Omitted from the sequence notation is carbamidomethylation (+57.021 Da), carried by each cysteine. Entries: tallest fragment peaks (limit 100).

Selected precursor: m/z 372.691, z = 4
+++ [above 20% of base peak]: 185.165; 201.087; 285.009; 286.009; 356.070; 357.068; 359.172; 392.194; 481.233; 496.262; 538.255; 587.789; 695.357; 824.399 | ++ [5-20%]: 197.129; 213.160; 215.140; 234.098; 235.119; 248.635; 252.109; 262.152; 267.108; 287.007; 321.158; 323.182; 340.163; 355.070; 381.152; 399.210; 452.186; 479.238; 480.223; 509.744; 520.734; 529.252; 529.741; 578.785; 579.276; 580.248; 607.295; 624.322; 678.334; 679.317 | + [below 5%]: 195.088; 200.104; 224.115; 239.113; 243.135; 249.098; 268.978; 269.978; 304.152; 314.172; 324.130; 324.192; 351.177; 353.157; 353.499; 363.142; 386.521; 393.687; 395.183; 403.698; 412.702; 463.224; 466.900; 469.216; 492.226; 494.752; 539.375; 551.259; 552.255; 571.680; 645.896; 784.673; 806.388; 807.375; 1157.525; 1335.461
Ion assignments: y4 496.262, y10^2+ 538.255, y6 695.357, y7 824.399, y11^2+ 587.789, y10^3+ 359.172, y11^3+ 392.194, int(IV-CO) 185.165, b2 201.087, y8^2+ 481.233, int(GGH) 252.109, y8^3+ 321.158, y5 624.322, int(EI-CO) 215.140, int(GGHE) 381.152, y2 262.152, y10-NH3^2+ 529.741, y9^3+ 340.163, y4^2+ 248.635, int(HE) 267.108, y3 399.210, y10-H2O^2+ 529.252, y9^2+ 509.744, y5-NH3 607.295, y4-NH3 479.238, int(IV) 213.160, y6-NH3 678.334, int(PH) 235.119, y11-NH3^2+ 579.276, y11-H2O^2+ 578.785, y7-NH3 807.375, y7-H2O 806.388, int(VGGH) 351.177, int(GH) 195.088, y7-H2O^2+ 403.698, int(HE-H2O) 249.098, int(EI) 243.135, y7^2+ 412.702, b3 314.172, y5-NH3^2+ 304.152, int(HE-CO) 239.113, int(AQ) 200.104, int(GHE) 324.130
Best match: AEIVGGHEAQPHSR
Reliability: secure
Modified residues: none; Elemental formula: C62H98N22O21; Monoisotopic mass: 1486.7277 Da; Share of listed intensity explained: 61%; Protein: Myeloblastin (PRTN3, P24158); Position in protein: 26-39; Protein's organism: Homo sapiens; Neutral mass: 1486.735 Da; Residues whose order the peaks leave open: A1-E2, S13-R14

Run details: Sample: Homo sapiens. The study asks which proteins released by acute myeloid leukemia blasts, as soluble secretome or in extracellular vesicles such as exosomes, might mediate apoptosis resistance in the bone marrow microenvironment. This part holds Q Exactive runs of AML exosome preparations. Sample conditions: material: exosomes (extracellular vesicles) from AML blasts; clinical group: acute myeloid leukemia; method: LC-MS/MS, Q Exactive. Tandem mass spectra were obtained by HCD.